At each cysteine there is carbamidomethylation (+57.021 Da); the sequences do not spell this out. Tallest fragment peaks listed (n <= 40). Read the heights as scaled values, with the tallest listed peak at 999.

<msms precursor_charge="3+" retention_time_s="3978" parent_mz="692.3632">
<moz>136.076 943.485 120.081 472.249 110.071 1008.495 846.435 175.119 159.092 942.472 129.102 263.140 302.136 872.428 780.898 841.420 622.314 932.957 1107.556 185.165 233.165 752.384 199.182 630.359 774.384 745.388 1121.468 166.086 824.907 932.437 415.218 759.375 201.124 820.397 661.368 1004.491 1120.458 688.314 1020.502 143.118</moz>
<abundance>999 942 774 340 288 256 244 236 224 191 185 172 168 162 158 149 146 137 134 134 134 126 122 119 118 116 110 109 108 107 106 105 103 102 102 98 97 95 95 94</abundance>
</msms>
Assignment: VAATCNAIAFIPTDLDQVR - 90%
Modified residues: only the fixed ones
Monoisotopic mass: 2074.0517 Da
Precursor error: +7.7 ppm
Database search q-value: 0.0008
Precursor neutral mass: 2074.068 Da
Order taken from the database: V1-A7, I8-A9, F10-I11, L15-V18
Fragment annotation: 175.119 is y1+, 630.359 is y5+, 745.388 is y6+, 846.435 is y7+, 943.485 is y8+, 472.249 is y8++, 688.314 is b7+, 872.428 is b9+, 143.118 is a2+, 120.081 is Imm-F

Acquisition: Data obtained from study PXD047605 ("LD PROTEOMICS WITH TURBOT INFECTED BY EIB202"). The biological material was derived from Scophthalmus maximus. Recorded for this sample: material: liver lipid droplets; time: 48 hours post-injection; treatment: PBS injection (control). Proteins were cut into peptides with trypsin. The fragmentation method was HCD, and the measurements were made on Q Exactive HF.